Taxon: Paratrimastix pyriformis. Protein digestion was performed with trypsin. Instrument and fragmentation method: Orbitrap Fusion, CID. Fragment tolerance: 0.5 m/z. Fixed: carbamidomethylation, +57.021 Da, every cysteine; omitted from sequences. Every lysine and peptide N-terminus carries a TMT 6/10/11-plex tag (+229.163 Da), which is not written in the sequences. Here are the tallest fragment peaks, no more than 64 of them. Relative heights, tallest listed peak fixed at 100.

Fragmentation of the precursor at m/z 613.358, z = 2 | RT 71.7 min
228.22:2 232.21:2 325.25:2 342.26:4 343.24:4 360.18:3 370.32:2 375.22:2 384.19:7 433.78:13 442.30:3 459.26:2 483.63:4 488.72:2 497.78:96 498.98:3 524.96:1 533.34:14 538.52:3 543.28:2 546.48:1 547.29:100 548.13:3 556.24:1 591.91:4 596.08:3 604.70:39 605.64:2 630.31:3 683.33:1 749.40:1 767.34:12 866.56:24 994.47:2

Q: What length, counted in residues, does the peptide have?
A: 9 residues.

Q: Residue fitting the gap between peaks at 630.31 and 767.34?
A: Difference 137.03, in line with histidine (H) (residue mass 137.06).

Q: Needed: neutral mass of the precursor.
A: Computed: 1224.701 Da. Method: (m/z − 1.00728) × 2.

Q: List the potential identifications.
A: LTVSHVQVN 0.99

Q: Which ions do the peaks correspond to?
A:
mz,ion
360.18,y3
459.26,y4
543.28,b3
630.31,b4
767.34,b5
384.19,b5^2
866.56,b6
497.78,b7^2
547.29,b8^2
749.40,b5-H2O
604.70,parent-H2O^2

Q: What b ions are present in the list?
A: b3, b4, b5, b6, b7 and b8.

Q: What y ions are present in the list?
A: y3 and y4.

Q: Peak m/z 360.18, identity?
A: m/z 360.18 represents y3, namely the last 3 residues (QVN), charge 1+.

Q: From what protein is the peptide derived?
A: 60S ribosomal protein L17 (PAPYR_9560, A0ABQ8UDM6), residues 118 to 126.